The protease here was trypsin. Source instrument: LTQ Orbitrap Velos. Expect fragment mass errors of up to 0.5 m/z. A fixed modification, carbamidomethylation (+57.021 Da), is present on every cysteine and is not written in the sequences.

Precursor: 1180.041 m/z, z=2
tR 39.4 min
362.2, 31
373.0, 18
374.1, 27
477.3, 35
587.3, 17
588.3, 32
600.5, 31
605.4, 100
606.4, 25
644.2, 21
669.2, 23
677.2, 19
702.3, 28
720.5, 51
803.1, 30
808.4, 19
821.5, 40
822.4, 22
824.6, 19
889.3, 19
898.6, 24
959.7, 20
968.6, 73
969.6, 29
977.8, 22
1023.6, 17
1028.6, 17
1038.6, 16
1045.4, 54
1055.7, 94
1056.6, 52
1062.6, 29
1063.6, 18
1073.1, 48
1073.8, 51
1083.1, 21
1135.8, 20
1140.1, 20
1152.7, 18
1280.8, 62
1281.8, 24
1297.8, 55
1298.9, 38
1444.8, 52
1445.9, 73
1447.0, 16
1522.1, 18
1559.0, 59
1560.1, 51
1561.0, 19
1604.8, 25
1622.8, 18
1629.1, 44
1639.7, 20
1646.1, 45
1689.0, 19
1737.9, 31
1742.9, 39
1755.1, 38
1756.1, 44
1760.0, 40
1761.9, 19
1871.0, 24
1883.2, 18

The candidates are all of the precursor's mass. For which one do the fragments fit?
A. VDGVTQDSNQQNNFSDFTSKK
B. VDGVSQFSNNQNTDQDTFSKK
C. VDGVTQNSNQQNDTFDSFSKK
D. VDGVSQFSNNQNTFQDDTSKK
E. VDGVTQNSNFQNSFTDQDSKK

The answer is E.

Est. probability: 99%
Assigned peaks:
y4 477.3
y5 605.4
y6 720.5
y7 821.5
y8 968.6
y9 1055.7
y11 1297.8
y12 1444.8
y13 1559.0
y14 1646.1
y15 1760.0
y19^2+ 1073.1
b6 600.5
b10 1062.6
y9-NH3 1038.6
y10-NH3 1152.7
y16-NH3 1871.0
b9-NH3 898.6
b15-NH3 1622.8
b16-NH3 1737.9
y5 M+1 606.4
y7 M+1 822.4
y8 M+1 969.6
y9 M+1 1056.6
b10 M+1 1063.6
y11 M+1 1298.9
y13 M+1 1560.1